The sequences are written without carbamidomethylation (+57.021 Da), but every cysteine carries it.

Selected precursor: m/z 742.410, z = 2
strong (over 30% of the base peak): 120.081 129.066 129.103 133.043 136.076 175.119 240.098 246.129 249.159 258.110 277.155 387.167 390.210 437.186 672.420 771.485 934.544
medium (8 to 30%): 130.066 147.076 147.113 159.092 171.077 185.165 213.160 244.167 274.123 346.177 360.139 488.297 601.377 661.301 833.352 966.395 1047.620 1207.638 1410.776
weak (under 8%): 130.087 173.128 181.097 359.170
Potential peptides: {"LYCIYVAIGQKR": "secure"}
Mods: only the fixed ones | Elemental formula: C68H110N18O17S | Calculated mass: 1482.8017 Da | Matched intensity: 54% | Observed mass: 1482.805 Da | Order not fixed by the main ion series: L1-Y2, G9-K11
Assigned peaks:
  133.043 Imm-C(cam)
  136.076 Imm-Y
  175.119 y1
  246.129 internal-CI-CO
  249.159 a2
  274.123 internal-CI
  277.155 b2
  437.186 b3
  488.297 y4
  601.377 y5
  672.420 y6
  771.485 y7
  934.544 y8
  1047.620 y9

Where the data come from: Source organism: Mus musculus. The sample: strain: GAN-KP gastric cancer cells; material: extracellular vesicles from conditioned medium. Enzymatic digestion was performed using trypsin. The data come from Q Exactive.